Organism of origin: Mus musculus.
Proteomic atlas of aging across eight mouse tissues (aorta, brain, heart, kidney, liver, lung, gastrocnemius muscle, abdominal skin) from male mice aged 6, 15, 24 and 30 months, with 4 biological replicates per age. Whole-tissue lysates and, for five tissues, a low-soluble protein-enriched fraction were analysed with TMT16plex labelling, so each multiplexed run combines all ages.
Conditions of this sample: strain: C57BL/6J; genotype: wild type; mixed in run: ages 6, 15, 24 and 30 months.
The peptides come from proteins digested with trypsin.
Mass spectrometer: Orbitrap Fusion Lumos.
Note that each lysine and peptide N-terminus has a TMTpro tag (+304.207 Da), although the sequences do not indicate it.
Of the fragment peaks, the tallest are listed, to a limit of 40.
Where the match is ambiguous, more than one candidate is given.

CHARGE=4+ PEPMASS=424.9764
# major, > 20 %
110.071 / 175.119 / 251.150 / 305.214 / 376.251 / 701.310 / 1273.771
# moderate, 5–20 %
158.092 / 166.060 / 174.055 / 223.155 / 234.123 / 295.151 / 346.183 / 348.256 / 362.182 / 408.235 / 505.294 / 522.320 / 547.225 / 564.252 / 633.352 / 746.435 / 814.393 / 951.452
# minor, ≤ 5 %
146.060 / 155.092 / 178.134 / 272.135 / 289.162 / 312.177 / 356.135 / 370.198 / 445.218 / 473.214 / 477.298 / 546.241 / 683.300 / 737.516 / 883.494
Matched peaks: {"175.12": "y1", "289.16": "y2", "346.18": "y3", "564.25": "y4", "701.31": "y5", "814.39": "y6", "272.14": "y6^3", "951.45": "y7", "376.25": "b1", "505.29": "b2", "633.35": "b3", "746.44": "b4", "883.49": "b5", "158.09": "y1-17", "546.24": "y4-18", "547.23": "y4-17", "348.26": "a1", "477.30": "a2", "223.16": "int LH-28", "251.15": "int LH", "356.14": "int HW[Dioxidation]", "110.07": "immonium H", "305.21": "whole tag"}
Suggested sequence: AEQLHLHW[Dioxidation]GNR
Posterior probability: 0.90
Error: -0.1 ppm
Matched intensity: 66%
Cleavages seen: 10 of 10
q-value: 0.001
Residues the ladder does not order: none